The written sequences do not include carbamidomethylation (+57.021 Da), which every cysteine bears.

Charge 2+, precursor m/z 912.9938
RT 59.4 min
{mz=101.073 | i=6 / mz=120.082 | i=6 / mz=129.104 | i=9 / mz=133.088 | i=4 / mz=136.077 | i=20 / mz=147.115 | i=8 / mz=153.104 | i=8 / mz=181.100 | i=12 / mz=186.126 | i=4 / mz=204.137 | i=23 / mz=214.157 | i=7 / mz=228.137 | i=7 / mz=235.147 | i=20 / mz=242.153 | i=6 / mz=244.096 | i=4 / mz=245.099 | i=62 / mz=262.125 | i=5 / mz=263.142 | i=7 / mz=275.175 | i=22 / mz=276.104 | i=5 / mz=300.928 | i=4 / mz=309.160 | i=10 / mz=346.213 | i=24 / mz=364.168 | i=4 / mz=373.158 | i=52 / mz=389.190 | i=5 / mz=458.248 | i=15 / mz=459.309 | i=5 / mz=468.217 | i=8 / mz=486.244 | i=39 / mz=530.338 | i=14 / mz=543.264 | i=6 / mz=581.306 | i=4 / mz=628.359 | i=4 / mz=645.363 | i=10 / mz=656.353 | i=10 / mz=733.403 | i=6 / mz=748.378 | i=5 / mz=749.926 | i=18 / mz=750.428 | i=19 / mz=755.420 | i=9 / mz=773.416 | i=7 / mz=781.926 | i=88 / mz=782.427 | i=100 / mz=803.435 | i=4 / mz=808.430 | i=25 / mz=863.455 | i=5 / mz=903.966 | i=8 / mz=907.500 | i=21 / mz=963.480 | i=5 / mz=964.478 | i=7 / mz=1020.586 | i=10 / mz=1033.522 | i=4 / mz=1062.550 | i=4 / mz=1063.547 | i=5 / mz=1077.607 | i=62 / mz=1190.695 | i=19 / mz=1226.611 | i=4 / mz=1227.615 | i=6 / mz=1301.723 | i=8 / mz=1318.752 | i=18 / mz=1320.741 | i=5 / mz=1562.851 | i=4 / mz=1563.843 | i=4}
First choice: VYPM[Oxidation]QIGLVYDALAAGK (prob. 99%)
Modified residues: oxidation on M4
Molecular formula: C84H133N19O24S
Calculated monoisotopic mass: 1823.9492 Da
Share of listed intensity explained: 83%
Backbone bonds with an ion: 15 of 16
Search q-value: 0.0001
Measured neutral mass: 1823.973 Da
Assignments:
101.07  imm Q
129.10  y1-H2O
136.08  imm Y
147.12  y1
186.13  y2-H2O
204.14  y2
214.16  int(QI-CO)
235.15  a2
242.15  int(QI)
245.10  int(PM[Oxidation])
263.14  b2
275.18  y3
276.10  int(M[Oxidation]Q)
346.21  y4
373.16  int(PM[Oxidation]Q)
389.19  int(M[Oxidation]QI)
486.24  int(PM[Oxidation]QI)
530.34  y6
543.26  int(PM[Oxidation]QIG)
645.36  y7
656.35  int(PM[Oxidation]QIGL)
733.40  y14^2+
748.38  b6
749.93  y15-CH4SO^2+
750.43  y15-CH4SO^2+ isotope
773.42  y15-NH3^2+
781.93  y15^2+
782.43  y15^2+ isotope
808.43  y8
863.46  y16^2+
907.50  y9
1020.59  y10
1077.61  y11
1190.70  y12
1301.72  y13-NH3
1318.75  y13
1562.85  y15
1563.84  y15 isotope

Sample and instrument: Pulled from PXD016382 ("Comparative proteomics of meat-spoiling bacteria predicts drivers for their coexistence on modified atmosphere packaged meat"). Protein cleavage by trypsin. How were the spectra acquired? On Q Exactive HF-X, using HCD.